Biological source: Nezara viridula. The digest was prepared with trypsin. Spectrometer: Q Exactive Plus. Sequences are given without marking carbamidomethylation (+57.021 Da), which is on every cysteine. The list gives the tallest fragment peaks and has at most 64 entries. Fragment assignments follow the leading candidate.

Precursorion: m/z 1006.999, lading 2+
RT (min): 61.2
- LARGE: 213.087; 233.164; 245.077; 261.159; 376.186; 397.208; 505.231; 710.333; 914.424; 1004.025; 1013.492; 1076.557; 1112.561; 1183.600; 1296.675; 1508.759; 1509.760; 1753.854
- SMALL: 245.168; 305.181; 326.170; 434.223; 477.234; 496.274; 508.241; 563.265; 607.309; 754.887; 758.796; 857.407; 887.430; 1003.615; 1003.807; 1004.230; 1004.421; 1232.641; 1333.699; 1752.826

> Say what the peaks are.
y3+ +SAK: 305.18
y4+ +E: 434.22
y5+ +E: 563.27
y6+ +F: 710.33
y7+ +F: 857.41
y8+ +G: 914.42
y9+ +V: 1013.49
y10+ +V: 1112.56
y11+ +A: 1183.60
y12+ +L: 1296.68
y14+ +PD: 1508.76
y14++: 754.89
y16+ +DE: 1752.83
b2+ +FL: 261.16
b3+ +D: 376.19
b4+ +E: 505.23
a2+: 233.16
a4+: 477.23
int(PD): 213.09
int(DE): 245.08
int(PDL): 326.17
int(PDLA): 397.21
int(PDLAV): 496.27
y14+ iso1: 1509.76

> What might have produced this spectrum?
FLDEPDLAVVGFFEESAK (confident)

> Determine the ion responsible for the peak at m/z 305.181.
At m/z 305.181 the ion is y3+, which denotes the last 3 residues (SAK), charge 1+.

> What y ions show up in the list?
y3, y4, y5, y6, y7, y8, y9, y10, y11, y12, y14 and y16.